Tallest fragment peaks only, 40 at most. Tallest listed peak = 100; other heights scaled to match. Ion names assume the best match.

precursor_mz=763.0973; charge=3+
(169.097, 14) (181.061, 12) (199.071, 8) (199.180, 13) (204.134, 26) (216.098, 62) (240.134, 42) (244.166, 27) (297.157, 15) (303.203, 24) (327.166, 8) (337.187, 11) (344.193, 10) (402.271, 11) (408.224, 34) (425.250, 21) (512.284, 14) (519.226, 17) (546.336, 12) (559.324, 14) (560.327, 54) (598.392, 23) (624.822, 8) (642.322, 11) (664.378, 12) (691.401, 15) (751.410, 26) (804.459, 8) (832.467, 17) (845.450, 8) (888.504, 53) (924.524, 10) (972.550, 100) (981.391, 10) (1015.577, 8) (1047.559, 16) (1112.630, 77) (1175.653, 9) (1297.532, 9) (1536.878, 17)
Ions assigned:
  204.134 y2
  303.203 y3
  402.271 y4
  598.392 y6
  1015.577 y11
  1112.630 y12
  1536.878 y16
  804.459 y17^2+
  888.504 y19^2+
  972.550 y21^2+
  691.401 y22^3+
  216.098 b2
  344.193 b3
  512.284 b5
  751.410 b8
  1047.559 b11
  1175.653 b12
  845.450 b18^2+
  199.071 b2-17
  327.166 b3-17
  169.097 internal PA
  240.134 internal APA
  297.157 internal PAQ
  337.187 internal PAPA
  408.224 internal PAPAA
  425.250 internal QKPA
Ranking:
1) SQKPAPAAPAQKPGTSTAPVVVGK 0.99
Formula: C101H171N29O31; Calculated mass: 2286.2696 Da; Matched intensity: 75%; Bonds covered: 12 of 23; From protein: Kinesin-like protein (Kifc1, A0A068BFR6); Location: 107-130; Organism: Mus musculus; Precursor neutral mass: 2286.270 Da; Stretches of unproven order: S1-Q2, P4-A5, P6-A7, P9-Q11, G14-A18, P19-V20, G23-K24

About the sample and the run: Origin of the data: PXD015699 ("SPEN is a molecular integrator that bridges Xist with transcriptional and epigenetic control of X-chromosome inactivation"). Sample organism: Mus musculus. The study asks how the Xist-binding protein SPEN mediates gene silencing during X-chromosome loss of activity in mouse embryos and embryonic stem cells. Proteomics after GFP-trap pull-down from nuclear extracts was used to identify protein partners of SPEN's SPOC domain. Digestion enzyme: trypsin. The measurements used Q Exactive HF-X as the mass spectrometer and HCD for fragmentation.